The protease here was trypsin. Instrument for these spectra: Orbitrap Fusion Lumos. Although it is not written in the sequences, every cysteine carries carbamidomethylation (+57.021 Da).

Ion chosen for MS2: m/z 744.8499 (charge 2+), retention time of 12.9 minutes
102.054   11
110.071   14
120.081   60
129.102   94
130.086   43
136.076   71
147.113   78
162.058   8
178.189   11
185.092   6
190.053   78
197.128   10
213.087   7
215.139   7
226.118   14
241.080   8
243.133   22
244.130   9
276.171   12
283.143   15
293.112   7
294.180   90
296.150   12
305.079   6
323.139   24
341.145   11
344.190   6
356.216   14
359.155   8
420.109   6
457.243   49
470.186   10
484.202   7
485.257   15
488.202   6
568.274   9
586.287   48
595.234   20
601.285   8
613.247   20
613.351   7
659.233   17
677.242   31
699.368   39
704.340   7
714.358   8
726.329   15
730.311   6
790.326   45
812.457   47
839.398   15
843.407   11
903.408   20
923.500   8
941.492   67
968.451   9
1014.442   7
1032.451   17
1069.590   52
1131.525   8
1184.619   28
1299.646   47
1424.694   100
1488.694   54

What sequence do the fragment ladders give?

A neutral mass of 1487.685 Da follows from the precursor at m/z 744.8499 with charge 2+.

y series, C-terminal end first, starting from the mass of water plus a proton (19.018):
y1 147.113: +128.095 = K
y2 294.180: +147.067 = F
y3 457.243: +163.063 = Y
y4 586.287: +129.044 = E
y5 699.368: +113.081 = L/I
y6 812.457: +113.089 = L/I
y7 941.492: +129.035 = E
y8 1069.590: +128.098 = K
y9 1184.619: +115.029 = D
y10 1299.646: +115.027 = D
Mass difference, last y ion to MH+: 189.05 = M(+15.99) with the terminal +42.01

For the b series, read from the N-terminus and start from a proton (1.007):
b1 190.053: +189.046 = M(+15.99) with the terminal +42.01
b2 305.079: +115.026 = D
b3 420.109: +115.030 = D
b5 677.242: +257.133 = a gap that fits A + W, or E + K, or R + T (order open)
b6 790.326: +113.084 = L/I
b7 903.408: +113.082 = L/I
b8 1032.451: +129.043 = E
Last b ion to MH+ minus water: 438.23 = an unread stretch

[+42.0106]-M[+15.9949]DDKELIEYFK matches; calculated mass 1487.685 Da. The masses do not tell L from I, so that choice is not read from the ladders.

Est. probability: 0.99
Fragment matches:
147.113	y1+
294.180	y2+
457.243	y3+
586.287	y4+
699.368	y5+
812.457	y6+
941.492	y7+
1069.590	y8+
1184.619	y9+
1299.646	y10+
190.053	b1+
305.079	b2+
420.109	b3+
677.242	b5+
790.326	b6+
903.408	b7+
1032.451	b8+
129.102	y1-H2O+
130.086	y1-NH3+
276.171	y2-H2O+
568.274	y4-H2O+
241.080	b2-CH4SO+
484.202	b4-CH4SO+
613.247	b5-CH4SO+
659.233	b5-H2O+
726.329	b6-CH4SO+
968.451	b8-CH4SO+
1014.442	b8-H2O+
1131.525	b9-CH4SO+
162.058	a1+
1488.694	parent+
215.139	internal EL-CO
243.133	internal EL
244.130	internal DK
293.112	internal EY
356.216	internal ELI
359.155	internal DDK
485.257	internal ELIE
102.054	imm E
120.081	imm F
136.076	imm Y